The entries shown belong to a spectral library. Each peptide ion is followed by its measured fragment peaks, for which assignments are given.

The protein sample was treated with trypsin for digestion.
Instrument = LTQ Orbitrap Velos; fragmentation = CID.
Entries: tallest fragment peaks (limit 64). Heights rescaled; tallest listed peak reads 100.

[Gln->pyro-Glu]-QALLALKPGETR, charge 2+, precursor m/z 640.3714
233.1651	2	?
242.1853	1	int(LK)
276.1661	33	y2
296.1597	2	b3
344.1922	1	y6++
381.2492	11	a4
409.2439	39	b4
412.2178	6	int(KPGE)
436.2528	8	y8++
452.2829	2	a5
462.2285	2	y4
469.2113	3	?
478.2878	2	?
480.2812	88	b5
492.7954	8	y9++
515.7779	2	?
524.2690	2	?
525.3051	4	?
535.2877	4	?
549.3369	4	y10++
552.5834	3	?
552.9161	2	?
553.2543	2	?
557.8150	1	?
559.2828	100	y5
564.3467	1	?
566.2966	1	?
580.8150	10	?
593.3638	19	b6
596.3386	3	?
598.8204	1	?
606.3292	13	?
609.8489	4	?
615.8193	2	?
618.3120	2	?
624.8215	2	?
629.3157	2	?
629.8153	2	?
630.3415	1	?
631.3718	1	prec-H2O++
656.2912	2	?
663.6418	1	?
670.3619	1	?
687.3774	41	y6
709.4199	1	?
717.3860	1	?
718.3865	5	?
726.0406	1	?
731.6196	2	?
753.8555	1	?
782.4149	3	?
782.7546	3	?
783.0860	2	?
800.4615	27	y7
803.3609	2	?
819.8441	1	?
828.3750	15	?
831.4757	4	?
871.4977	15	y8
930.5446	3	?
980.4705	1	?
1004.5776	19	b10
1012.5061	2	?
1059.5829	4	?
Certainty: 0.99

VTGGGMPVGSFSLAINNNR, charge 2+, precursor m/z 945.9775
327.1656	3	?
386.1487	6	?
403.2041	6	y3
404.1605	4	?
409.2175	2	?
427.2292	6	?
458.2056	3	?
475.2337	6	a6
485.2177	20	b6-H2O
487.2173	1	?
500.2206	4	y4-NH3
503.2279	27	b6
505.2260	2	?
517.2473	52	y4
600.2850	1	b7
613.3060	1	y5-NH3
623.3506	3	?
630.3305	28	y5
671.3527	2	a8
681.3375	7	b8-H2O
684.3412	2	y6-NH3
686.3577	1	y13-NH3++
694.8672	20	y13++
699.3489	23	b8
701.3682	46	y6
756.3687	5	b9
757.3812	1	?
760.3876	6	y14++
788.8989	4	y15++
814.4529	12	y7
817.4071	5	y16++
825.3925	4	b10-H2O
826.3793	1	?
837.4136	4	y17-NH3++
843.4005	6	b10
845.9195	26	y17++
896.4490	3	y18++
901.4836	22	y8
919.4536	1	?
919.9536	2	?
927.9706	5	?
928.4598	16	?
972.4559	5	b11-H2O
990.4741	9	b11
1048.5549	13	y9
1059.4890	2	b12-H2O
1077.4998	4	b12
1135.5844	8	y10
1172.5768	7	b13-H2O
1174.5868	5	y11-H2O
1190.5881	16	b13
1192.6053	49	y11
1243.6077	5	b14-H2O
1261.6235	10	b14
1291.6746	2	y12
1356.6979	9	b15-H2O
1370.7202	4	y13-H2O
1371.7052	8	y13-NH3
1374.7069	25	b15
1388.7277	100	y13
1488.7377	5	b16
1489.7621	2	?
1602.7913	2	b17
1716.8453	2	b18
Certainty: 0.99